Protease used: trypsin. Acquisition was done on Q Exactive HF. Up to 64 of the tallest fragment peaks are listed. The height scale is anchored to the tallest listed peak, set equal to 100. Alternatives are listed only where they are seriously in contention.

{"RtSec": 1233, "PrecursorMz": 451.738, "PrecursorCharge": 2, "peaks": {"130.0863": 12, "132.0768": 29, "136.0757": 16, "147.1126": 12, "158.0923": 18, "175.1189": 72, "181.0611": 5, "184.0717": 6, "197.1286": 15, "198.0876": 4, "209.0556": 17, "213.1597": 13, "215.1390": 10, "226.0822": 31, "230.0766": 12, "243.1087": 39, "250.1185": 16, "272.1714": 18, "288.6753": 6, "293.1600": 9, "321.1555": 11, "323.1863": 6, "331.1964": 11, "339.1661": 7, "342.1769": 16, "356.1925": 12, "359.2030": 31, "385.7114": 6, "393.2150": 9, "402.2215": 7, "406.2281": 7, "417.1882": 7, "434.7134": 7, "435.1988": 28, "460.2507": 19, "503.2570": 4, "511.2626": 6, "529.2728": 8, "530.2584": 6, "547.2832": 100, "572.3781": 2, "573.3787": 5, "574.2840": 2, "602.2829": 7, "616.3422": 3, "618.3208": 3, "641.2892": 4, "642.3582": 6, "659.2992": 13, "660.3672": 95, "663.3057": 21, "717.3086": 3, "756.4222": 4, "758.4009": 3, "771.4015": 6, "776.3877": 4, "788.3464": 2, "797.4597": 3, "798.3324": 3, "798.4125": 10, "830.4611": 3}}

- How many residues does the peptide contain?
  8 residues long.

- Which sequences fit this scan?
  NQLSTPSR, 99%

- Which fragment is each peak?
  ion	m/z
y1-NH3	158.0923
y1	175.1189
b2-NH3	226.0822
b2	243.1087
b3-NH3	339.1661
y3-NH3	342.1769
b3	356.1925
y3	359.2030
y7-H2O(2+)	385.7114
y4	460.2507
y5-H2O	529.2728
y5-NH3	530.2584
y5	547.2832
y6-H2O	642.3582
y6	660.3672
y7-NH3	771.4015

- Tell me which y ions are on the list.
  y1, y3, y4, y5 and y6.

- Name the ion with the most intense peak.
  The m/z 547.2832 peak is y5, meaning the last 5 residues (STPSR), charge 1+.